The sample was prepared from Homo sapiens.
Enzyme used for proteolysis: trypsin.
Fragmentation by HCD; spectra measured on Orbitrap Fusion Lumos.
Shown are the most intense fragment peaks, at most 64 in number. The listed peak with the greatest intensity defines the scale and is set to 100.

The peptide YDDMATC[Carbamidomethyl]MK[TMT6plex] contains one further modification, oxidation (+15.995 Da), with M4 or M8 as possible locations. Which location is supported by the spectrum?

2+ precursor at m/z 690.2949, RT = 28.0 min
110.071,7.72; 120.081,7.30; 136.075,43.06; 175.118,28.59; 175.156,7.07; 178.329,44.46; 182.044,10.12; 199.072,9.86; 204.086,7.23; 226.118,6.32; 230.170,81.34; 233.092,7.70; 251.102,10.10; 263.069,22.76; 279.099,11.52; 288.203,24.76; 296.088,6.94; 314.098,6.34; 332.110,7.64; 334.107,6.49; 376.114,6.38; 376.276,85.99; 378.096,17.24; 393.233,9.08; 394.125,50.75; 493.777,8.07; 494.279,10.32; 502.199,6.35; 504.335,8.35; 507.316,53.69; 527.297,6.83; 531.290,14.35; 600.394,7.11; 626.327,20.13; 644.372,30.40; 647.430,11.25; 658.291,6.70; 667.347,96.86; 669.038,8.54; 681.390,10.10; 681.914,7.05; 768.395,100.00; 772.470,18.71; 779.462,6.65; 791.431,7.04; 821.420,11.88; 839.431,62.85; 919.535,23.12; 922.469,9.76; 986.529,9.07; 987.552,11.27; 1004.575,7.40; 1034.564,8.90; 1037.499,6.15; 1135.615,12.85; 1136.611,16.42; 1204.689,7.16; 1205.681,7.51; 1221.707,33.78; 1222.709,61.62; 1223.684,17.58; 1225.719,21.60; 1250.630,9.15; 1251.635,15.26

Localized to M4: YDDM[Oxidation]ATC[Carbamidomethyl]MK[TMT6plex]. Modification at M4 explains y3 at 667.347, y4 at 768.395 and y5 at 839.431; modification at M8 does not.

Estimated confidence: 99%
Labelled peaks:
- Imm-Y, 136.075
- whole tag, 230.170
- a2, 251.102
- internal DM[Oxidation], 263.069
- b2, 279.099
- internal DM[Oxidation]A, 334.107
- b3-18, 376.114
- y1, 376.276
- internal DDM[Oxidation], 378.096
- b3, 394.125
- y2, 507.316
- y3, 667.347
- y4, 768.395
- y5-18, 821.420
- y5, 839.431
- y6-64, 922.469
- y7-64, 1037.499